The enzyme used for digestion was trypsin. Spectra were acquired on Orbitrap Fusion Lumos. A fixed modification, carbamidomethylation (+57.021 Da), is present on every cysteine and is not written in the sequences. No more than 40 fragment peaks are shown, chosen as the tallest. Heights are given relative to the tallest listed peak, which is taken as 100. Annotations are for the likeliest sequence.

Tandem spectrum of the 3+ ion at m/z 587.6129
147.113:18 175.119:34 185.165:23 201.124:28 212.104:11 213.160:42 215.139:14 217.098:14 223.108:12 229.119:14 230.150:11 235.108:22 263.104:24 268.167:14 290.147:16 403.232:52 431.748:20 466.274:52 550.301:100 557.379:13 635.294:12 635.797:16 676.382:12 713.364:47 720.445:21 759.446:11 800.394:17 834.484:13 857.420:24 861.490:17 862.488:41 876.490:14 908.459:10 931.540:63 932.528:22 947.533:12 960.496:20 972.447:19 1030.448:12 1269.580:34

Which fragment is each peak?
y1 175.119; a2 235.108; b2 263.104; y2 290.147; y3 403.232; y4 550.301; y11²⁺ 635.294; y11²⁺+i 635.797; y5 713.364; b10-H2O 1030.448; y11 1269.580

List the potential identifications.
1. FDTKPGEDGTYFIDR (prob. 99%)

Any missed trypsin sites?
No.

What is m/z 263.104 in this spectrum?
The signal at m/z 263.104 is annotated b2: the first 2 residues (FD), charge 1+.